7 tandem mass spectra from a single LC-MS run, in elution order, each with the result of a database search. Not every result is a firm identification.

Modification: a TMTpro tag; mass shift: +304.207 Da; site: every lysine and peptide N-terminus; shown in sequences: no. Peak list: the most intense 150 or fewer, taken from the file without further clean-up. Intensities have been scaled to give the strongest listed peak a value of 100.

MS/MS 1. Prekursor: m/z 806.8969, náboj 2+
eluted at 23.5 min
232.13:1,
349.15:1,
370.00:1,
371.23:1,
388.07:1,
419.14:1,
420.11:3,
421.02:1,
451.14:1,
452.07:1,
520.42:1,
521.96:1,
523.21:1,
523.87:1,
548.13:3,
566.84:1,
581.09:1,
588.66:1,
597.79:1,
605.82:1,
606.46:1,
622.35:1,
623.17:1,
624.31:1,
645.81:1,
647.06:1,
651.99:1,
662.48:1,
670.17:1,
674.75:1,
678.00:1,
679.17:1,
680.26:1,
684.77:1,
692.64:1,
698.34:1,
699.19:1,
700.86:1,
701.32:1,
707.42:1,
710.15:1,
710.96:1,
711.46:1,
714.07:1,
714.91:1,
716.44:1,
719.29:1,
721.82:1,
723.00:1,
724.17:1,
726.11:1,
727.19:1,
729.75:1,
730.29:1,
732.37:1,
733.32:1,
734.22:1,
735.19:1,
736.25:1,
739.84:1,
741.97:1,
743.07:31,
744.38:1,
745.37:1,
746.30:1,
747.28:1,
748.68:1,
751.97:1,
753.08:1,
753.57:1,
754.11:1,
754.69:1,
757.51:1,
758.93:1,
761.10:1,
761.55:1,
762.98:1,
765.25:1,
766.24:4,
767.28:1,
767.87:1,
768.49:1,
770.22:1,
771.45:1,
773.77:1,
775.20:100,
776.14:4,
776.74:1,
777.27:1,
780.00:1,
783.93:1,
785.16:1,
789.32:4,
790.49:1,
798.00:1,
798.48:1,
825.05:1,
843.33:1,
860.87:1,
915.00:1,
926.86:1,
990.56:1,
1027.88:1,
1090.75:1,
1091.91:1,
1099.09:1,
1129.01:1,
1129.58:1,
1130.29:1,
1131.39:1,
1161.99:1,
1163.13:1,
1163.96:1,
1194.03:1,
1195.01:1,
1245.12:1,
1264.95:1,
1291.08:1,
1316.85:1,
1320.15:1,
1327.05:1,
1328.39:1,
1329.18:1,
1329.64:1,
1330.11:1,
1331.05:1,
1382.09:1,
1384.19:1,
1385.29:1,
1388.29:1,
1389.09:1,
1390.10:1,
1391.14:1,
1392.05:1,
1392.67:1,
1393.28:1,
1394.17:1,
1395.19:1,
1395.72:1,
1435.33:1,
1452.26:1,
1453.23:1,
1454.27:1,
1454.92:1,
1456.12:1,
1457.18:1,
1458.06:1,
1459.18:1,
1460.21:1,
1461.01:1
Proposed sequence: DM[+15.9949]MM[+31.9898]ETAK (15%); DMM[+15.9949]M[+31.9898]ETAK (15%); DM[+15.9949]M[+31.9898]METAK (10%)
Peak assignments, taking the likeliest candidate: 420.11 -> b1; 421.02 -> b1 M+1

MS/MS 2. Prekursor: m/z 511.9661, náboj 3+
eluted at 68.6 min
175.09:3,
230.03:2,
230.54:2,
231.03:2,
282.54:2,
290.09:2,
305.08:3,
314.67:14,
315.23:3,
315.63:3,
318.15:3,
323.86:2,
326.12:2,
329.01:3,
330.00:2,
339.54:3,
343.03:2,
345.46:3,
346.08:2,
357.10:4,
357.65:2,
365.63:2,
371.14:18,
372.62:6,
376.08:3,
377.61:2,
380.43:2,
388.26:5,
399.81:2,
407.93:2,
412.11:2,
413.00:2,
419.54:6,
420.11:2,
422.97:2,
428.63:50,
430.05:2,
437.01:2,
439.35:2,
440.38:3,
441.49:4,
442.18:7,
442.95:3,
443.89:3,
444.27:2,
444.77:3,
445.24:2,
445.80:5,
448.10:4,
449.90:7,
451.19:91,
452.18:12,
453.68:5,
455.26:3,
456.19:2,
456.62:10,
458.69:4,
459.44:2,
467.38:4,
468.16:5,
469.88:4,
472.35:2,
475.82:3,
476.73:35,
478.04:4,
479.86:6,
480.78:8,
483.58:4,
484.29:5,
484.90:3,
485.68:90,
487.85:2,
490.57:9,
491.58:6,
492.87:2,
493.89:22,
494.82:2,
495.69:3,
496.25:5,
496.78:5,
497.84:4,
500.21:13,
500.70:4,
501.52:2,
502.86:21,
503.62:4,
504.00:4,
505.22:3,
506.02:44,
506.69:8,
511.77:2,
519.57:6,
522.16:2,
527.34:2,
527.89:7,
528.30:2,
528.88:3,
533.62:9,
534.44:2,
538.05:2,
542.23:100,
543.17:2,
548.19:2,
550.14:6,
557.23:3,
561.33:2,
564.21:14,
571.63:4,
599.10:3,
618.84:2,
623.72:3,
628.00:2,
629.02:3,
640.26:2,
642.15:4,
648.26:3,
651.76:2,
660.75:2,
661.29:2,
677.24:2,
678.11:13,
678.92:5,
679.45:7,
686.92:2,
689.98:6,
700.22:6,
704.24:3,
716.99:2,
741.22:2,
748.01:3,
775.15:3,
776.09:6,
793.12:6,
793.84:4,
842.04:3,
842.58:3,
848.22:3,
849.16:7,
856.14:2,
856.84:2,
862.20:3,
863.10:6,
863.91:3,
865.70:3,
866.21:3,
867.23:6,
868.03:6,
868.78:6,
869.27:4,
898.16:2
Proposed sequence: HAN[+0.9840]LDNLK (95%)
Calculated mass: 1532.8808 Da
Cleavages seen: 6 of 7
Source protein: dUTP diphosphatase (22.1, B6V2T0)
Peak assignments: 314.67 -> b3++; 371.14 -> b4++; 428.63 -> b5++; 442.18 -> b1; 451.19 -> y1; 452.18 -> y1 M+1; 476.73 -> b6-H2O++; 485.68 -> b6++; 506.02 -> precursor-H2O+++; 533.62 -> b7-NH3++ or b7-H2O++; 542.23 -> b7++; 564.21 -> y2; 678.11 -> y3; 678.92 -> y3 M+1

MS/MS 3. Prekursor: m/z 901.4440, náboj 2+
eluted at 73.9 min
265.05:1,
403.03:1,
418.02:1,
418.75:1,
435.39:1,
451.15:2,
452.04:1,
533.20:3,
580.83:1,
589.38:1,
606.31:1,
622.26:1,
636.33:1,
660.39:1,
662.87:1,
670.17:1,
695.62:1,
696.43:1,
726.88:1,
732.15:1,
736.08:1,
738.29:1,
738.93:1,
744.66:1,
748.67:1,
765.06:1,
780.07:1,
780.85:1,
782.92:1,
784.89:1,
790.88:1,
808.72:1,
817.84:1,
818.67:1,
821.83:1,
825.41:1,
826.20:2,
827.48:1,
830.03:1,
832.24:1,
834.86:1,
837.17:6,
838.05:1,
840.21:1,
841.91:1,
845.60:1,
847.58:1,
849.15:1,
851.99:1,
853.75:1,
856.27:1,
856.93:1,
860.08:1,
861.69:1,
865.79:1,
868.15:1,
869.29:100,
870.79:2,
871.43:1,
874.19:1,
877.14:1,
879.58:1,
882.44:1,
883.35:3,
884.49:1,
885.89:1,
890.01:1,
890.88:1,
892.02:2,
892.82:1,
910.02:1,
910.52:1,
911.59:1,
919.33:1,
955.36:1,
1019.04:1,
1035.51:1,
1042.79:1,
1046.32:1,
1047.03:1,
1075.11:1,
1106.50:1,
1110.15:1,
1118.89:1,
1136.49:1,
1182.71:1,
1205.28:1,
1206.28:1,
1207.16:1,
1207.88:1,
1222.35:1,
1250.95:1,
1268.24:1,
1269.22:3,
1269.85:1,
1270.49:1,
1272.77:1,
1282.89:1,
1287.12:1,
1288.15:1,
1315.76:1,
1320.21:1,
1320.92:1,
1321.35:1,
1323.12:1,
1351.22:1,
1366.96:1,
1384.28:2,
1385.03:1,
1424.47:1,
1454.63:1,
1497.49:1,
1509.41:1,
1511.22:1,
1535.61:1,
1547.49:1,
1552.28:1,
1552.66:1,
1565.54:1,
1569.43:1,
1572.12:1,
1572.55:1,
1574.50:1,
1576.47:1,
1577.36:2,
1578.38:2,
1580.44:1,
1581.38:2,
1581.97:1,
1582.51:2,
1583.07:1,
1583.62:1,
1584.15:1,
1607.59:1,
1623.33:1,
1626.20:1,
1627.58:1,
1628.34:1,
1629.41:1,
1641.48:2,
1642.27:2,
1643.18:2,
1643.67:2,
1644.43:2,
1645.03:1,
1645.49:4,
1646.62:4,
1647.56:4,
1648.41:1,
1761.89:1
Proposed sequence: IDM[+31.9898]SEYM[+15.9949]EK (20%); LDM[+31.9898]SEYM[+15.9949]EK (5%)
Peak assignments, taking the likeliest candidate: 451.15 -> y1; 452.04 -> y1 M+1; 533.20 -> b2; 892.02 -> precursor-H2O++; 1269.22 -> y7

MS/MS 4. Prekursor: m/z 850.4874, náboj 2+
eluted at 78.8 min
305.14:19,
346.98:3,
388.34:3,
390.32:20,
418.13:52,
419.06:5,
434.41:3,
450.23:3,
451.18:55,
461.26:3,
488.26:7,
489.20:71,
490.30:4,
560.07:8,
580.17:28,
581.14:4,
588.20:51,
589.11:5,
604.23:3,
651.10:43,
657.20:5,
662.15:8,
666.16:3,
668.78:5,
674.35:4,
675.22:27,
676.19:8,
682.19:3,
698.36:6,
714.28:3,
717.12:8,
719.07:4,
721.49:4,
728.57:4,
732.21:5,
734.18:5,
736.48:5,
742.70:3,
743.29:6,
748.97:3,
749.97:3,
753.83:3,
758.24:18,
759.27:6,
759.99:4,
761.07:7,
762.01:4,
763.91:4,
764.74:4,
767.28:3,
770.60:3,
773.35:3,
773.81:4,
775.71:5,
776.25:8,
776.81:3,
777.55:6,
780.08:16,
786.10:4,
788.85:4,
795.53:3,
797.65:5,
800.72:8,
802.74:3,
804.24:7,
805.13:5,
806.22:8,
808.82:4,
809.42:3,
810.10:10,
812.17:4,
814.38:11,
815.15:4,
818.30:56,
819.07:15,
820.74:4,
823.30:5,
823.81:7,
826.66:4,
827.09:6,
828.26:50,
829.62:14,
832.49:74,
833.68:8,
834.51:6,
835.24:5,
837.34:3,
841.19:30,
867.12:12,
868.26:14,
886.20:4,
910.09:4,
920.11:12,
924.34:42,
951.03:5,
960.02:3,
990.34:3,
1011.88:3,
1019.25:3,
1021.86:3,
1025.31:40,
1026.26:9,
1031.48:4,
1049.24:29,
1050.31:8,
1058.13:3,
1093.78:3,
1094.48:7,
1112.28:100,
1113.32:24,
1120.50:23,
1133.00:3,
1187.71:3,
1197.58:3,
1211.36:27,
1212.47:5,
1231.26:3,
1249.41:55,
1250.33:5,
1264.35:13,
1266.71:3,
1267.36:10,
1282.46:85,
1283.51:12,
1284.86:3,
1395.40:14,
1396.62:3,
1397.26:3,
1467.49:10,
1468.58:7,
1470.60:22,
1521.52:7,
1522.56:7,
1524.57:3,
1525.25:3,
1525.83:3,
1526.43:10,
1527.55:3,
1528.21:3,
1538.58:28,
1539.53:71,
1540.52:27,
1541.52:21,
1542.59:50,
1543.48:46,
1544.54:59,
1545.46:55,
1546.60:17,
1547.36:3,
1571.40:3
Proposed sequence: LAVSTGSEAEK (99%)
Calculated mass: 1698.9649 Da
Cleavages seen: 8 of 10
Peak assignments: 418.13 -> b1; 419.06 -> b1 M+1; 451.18 -> y1; 489.20 -> b2; 490.30 -> b2 M+1; 580.17 -> y2; 581.14 -> y2 M+1; 588.20 -> b3; 589.11 -> b3 M+1; 651.10 -> y3; 657.20 -> b4-H2O; 675.22 -> b4; 676.19 -> b4 M+1; 758.24 -> b5-H2O; 759.27 -> b5-H2O M+1; 776.25 -> b5; 841.19 -> precursor-H2O++; 924.34 -> y6; 1025.31 -> y7; 1026.26 -> y7 M+1; 1049.24 -> b8; 1050.31 -> b8 M+1; 1112.28 -> y8; 1113.32 -> y8 M+1; 1120.50 -> b9; 1211.36 -> y9; 1212.47 -> y9 M+1; 1249.41 -> b10; 1250.33 -> b10 M+1; 1282.46 -> y10; 1283.51 -> y10 M+1

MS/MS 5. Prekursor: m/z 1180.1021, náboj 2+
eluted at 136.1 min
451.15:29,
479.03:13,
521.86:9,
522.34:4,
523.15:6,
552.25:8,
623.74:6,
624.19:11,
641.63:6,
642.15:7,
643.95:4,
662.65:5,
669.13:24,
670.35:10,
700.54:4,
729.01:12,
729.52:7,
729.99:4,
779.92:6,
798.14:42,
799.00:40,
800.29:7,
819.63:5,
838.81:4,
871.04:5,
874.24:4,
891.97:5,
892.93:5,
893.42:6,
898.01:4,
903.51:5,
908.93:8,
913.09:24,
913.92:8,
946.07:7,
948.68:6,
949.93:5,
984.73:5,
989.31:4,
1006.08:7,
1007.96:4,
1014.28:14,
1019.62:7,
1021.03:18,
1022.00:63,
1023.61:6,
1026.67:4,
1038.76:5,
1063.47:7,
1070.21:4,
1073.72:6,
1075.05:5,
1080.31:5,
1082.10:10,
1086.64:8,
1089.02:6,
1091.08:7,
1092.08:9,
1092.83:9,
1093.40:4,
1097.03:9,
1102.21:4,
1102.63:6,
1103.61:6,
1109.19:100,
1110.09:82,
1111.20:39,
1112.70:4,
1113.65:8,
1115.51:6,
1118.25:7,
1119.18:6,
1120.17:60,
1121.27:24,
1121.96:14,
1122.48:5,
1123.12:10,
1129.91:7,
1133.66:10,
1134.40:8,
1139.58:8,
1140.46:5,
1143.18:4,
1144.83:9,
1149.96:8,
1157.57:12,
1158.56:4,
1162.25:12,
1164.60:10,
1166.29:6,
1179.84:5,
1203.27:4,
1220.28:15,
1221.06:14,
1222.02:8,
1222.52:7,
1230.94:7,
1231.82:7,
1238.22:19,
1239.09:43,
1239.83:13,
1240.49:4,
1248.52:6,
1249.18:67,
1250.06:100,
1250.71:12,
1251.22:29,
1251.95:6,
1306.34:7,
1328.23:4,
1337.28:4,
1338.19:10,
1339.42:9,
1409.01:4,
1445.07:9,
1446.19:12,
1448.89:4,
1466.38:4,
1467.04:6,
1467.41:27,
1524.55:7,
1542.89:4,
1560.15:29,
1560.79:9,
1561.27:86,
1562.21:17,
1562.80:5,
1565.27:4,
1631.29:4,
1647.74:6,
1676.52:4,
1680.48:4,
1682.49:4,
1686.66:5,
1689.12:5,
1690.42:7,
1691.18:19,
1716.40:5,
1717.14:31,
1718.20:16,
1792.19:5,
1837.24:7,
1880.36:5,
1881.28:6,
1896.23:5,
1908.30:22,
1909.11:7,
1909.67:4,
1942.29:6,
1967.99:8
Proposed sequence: SSYSYEVEPVDEFAK picked at isotope +1 (99%)
Calculated mass: 2357.1924 Da
Cleavages seen: 11 of 14
Source protein: Gp32.6 (32.6, B6V2K3)
Peak assignments: 451.15 -> y1; 479.03 -> b2; 624.19 -> b3-H2O; 642.15 -> b3; 669.13 -> y3; 729.01 -> b4; 798.14 -> y4; 874.24 -> b5-H2O; 913.09 -> y5; 913.92 -> y5 M+1; 1021.03 -> b6; 1102.21 -> b7-H2O; 1109.19 -> y7; 1110.09 -> y7 M+1; 1120.17 -> b7; 1121.27 -> b7 M+1; 1220.28 -> y8-H2O; 1238.22 -> y8; 1249.18 -> b8; 1466.38 -> y10

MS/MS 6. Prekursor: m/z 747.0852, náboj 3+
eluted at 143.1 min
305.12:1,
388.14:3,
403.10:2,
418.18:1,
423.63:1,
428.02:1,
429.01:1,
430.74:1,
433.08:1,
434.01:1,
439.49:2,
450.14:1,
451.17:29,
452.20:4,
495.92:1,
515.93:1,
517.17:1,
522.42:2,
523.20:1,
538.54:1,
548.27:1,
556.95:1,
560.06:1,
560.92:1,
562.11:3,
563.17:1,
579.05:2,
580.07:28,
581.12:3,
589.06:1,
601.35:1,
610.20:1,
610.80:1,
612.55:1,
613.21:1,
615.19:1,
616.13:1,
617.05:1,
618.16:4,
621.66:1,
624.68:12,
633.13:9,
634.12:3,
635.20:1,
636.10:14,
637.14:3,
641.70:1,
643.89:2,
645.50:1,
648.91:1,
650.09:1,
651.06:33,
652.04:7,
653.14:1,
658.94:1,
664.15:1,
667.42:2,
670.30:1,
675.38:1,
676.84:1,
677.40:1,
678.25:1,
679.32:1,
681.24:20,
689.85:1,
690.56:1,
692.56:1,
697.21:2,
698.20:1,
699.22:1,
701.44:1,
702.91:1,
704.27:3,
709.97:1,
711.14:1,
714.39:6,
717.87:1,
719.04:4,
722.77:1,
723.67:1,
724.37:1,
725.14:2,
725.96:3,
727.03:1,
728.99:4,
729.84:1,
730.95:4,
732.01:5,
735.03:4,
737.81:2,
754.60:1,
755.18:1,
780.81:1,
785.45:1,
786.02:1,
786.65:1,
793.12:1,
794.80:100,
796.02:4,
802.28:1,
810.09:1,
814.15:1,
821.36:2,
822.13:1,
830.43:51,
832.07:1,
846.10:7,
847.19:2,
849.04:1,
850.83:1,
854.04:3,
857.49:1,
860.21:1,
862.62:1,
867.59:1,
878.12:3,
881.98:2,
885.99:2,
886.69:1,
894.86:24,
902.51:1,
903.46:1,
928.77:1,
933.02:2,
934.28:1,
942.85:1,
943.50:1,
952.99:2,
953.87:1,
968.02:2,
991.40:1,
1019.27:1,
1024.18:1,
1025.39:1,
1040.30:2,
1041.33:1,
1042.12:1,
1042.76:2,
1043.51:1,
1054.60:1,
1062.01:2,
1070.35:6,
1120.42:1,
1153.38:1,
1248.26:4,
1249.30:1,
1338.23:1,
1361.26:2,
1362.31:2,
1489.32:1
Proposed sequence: M[+15.9949]ALPISEGELQVAEK (99%)
Calculated mass: 2238.2427 Da
Cleavages seen: 7 of 14
Peak assignments: 451.17 -> y1; 452.20 -> y1 M+1; 562.11 -> y2-H2O; 563.17 -> y2-H2O M+1; 580.07 -> y2; 581.12 -> y2 M+1; 618.16 -> b3-H2O; 624.68 -> b9++; 633.13 -> y3-H2O; 636.10 -> b3; 637.14 -> b3 M+1; 651.06 -> y3; 652.04 -> y3 M+1; 681.24 -> b10++; 697.21 -> y10++; 794.80 -> b12++; 821.36 -> b13-H2O++; 830.43 -> b13++; 846.10 -> b5; 847.19 -> b5 M+1; 878.12 -> y5; 894.86 -> b14++; 1248.26 -> b9; 1249.30 -> b9 M+1; 1361.26 -> b10; 1362.31 -> b10 M+1

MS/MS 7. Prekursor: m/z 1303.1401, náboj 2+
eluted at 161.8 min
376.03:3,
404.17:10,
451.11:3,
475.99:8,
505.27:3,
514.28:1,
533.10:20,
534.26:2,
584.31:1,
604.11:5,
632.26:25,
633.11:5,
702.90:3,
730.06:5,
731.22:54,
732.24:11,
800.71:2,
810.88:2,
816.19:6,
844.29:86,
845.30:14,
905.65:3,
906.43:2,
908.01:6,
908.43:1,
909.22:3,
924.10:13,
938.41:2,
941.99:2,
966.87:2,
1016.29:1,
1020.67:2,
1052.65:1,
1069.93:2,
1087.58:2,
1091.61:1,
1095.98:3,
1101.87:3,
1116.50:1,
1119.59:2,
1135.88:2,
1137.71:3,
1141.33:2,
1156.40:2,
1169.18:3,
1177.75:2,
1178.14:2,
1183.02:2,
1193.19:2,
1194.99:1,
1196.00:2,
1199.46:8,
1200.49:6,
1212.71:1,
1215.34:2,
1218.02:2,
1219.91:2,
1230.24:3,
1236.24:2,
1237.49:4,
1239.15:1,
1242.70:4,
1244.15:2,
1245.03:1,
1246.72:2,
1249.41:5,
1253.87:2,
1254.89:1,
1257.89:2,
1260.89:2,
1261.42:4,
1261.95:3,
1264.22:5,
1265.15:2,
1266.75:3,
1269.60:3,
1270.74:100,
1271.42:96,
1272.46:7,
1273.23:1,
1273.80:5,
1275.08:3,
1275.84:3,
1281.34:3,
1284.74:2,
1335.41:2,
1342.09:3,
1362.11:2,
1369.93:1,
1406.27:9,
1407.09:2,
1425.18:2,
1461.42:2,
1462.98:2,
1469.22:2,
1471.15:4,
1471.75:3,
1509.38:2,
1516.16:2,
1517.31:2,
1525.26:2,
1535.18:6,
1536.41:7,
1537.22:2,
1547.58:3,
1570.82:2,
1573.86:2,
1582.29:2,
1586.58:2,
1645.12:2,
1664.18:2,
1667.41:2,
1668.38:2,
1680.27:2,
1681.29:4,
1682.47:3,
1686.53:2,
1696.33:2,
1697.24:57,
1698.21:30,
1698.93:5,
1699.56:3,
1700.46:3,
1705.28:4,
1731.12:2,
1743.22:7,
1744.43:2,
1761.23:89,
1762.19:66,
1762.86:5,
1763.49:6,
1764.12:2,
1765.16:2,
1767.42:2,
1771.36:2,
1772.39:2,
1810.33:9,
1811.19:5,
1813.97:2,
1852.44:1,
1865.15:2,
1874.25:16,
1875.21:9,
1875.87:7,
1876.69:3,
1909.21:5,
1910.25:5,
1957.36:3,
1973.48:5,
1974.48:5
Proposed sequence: VEVVIPEEYM[+31.9898]GDIM[+15.9949]GDITSR (90%)
Calculated mass: 2604.2624 Da
Cleavages seen: 7 of 19
Peak assignments: 376.03 -> a1; 404.17 -> b1; 475.99 -> y4; 505.27 -> a2; 533.10 -> b2; 534.26 -> b2 M+1; 604.11 -> a3; 632.26 -> b3; 633.11 -> b3 M+1; 731.22 -> b4; 732.24 -> b4 M+1; 844.29 -> b5; 845.30 -> b5 M+1; 1199.46 -> b8; 1200.49 -> b8 M+1; 1406.27 -> y12; 1407.09 -> y12 M+1; 1761.23 -> y15; 1762.19 -> y15 M+1

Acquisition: Sample: Bacillus phage SPO1. The study asks which proteins in Bacillus phage SPO1-infected cell lysate bind the bacterial immune signal 3′3′-cGAMP, as part of discovering the anti-CBASS protein Acb4. Lysates were incubated with buffer, 3′3′-cGAMP or 3′3′-cGG, heated across a temperature gradient, and the soluble proteins were compared by TMT-multiplexed proteome integral solubility alteration (PISA) proteomics. Sample conditions: material: phage-infected cell lysate; extract: soluble protein after heat treatment (PISA); multiplexed conditions: buffer control, 3′3′-cGAMP 200 µM, 3′3′-cGG 200 µM; heat gradient 48–58 °C. Enzyme used for proteolysis: trypsin. Which instrument and fragmentation? Orbitrap Eclipse and CID. Fragment m/z values are accurate only to about 0.5.